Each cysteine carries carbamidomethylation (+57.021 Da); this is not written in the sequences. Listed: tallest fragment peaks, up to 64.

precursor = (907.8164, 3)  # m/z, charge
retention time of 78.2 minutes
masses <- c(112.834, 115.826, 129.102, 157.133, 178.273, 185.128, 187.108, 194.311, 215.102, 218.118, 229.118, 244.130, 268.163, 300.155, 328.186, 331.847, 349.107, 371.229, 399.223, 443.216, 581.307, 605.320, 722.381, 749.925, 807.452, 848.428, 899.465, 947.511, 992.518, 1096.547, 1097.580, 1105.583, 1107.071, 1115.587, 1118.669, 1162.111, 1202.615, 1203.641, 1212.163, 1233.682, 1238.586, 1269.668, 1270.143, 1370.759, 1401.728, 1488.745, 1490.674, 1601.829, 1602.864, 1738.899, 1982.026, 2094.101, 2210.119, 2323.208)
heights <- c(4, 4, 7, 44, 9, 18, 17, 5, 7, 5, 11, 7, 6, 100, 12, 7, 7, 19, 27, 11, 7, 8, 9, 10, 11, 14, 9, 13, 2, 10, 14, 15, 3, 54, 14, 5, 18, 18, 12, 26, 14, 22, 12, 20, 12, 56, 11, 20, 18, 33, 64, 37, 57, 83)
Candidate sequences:
1) AIDVLDITAAHLSAQSPAVDKVETEK [99%]
PTMs: none | Molecular formula: C118H197N31O42 | Intensity explained: 74%
Interpreted peaks:
- 605.320: y5
- 848.428: y7
- 947.511: y8
- 1115.587: y10
- 1202.615: y11
- 1401.728: y13
- 1488.745: y14
- 1601.829: y15
- 1738.899: y16
- 1982.026: y19
- 2210.119: y21
- 1105.583: y21++
- 2323.208: y22
- 1162.111: y22++
- 185.128: b2
- 300.155: b3
- 399.223: b4
- 1233.682: b12
- 129.102: y1-H2O
- 1097.580: y10-H2O
- 1096.547: y21-H2O++
- 157.133: a2
- 371.229: a4
- 187.108: internal DV-CO
- 215.102: internal DV
- 229.118: internal ID
- 244.130: internal DK
- 328.186: internal IDV
- 443.216: internal DVLD

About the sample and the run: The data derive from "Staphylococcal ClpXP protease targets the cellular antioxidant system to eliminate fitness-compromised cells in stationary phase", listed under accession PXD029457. The sample under study is from Staphylococcus aureus. Peptides were produced with trypsin as the protease. The data come from Orbitrap Fusion Lumos.